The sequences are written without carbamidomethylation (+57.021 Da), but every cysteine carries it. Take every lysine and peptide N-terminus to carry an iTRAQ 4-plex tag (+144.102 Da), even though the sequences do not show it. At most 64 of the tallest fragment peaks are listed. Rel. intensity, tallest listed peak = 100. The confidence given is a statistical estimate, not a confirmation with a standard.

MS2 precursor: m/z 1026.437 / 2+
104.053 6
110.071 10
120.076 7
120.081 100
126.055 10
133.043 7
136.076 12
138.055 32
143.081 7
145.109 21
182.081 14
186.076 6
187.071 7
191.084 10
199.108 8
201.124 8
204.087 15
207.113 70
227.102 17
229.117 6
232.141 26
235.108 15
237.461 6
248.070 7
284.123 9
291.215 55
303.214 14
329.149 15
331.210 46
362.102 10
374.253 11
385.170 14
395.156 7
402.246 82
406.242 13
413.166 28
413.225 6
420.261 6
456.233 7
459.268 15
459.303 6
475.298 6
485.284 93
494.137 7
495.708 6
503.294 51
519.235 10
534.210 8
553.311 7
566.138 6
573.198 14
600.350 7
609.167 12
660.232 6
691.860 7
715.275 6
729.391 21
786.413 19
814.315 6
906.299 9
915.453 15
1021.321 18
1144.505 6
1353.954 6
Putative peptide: SVATPEGECSMDDLSFY (confident)
Molecular formula: C84[13C]3H130N19[15N]O33S2; Intensity explained: 71%; Cleavages seen: 10 of 16; Protein match: A-kinase anchor protein 4 (Akap4, Q60662); Position in protein: 204-220; Organism: Mus musculus; Precursor neutral mass: 2050.859 Da; Specificity: one end was not made by the enzyme; Order not shown by the fragments: C9-S15
Assigned peaks: immonium M at 104.053, immonium F at 120.081, immonium C(cam) at 133.043, immonium Y at 136.076, intact tag at 145.109, y1+ at 182.081, int(EG) at 187.071, int(TP) at 199.108, int(LS) at 201.124, int(SF-CO) at 207.113, int(PE) at 227.102, int(DL) at 229.117, b1+ at 232.141, int(SF) at 235.108, int(CS) at 248.070, int(PEG) at 284.123, a2+ at 303.214, y2+ at 329.149, b2+ at 331.210, int(MDD) at 362.102, a3+ at 374.253, int(TPEG) at 385.170, b3+ at 402.246, int(PEGE) at 413.166, a4+ at 475.298, b4-H2O+ at 485.284, int(CSMD) at 494.137, b4+ at 503.294, int(PEGEC) at 573.198, b5+ at 600.350, int(PEGECS) at 660.232, b6+ at 729.391, b7+ at 786.413, b8+ at 915.453, b10-H2O+ at 1144.505

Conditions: Sample source (organism): Mus musculus. Sample details: material: sperm; itraq mix: Cmtm4 knockout and wild type. Cleaved with trypsin. Spectra from Q Exactive.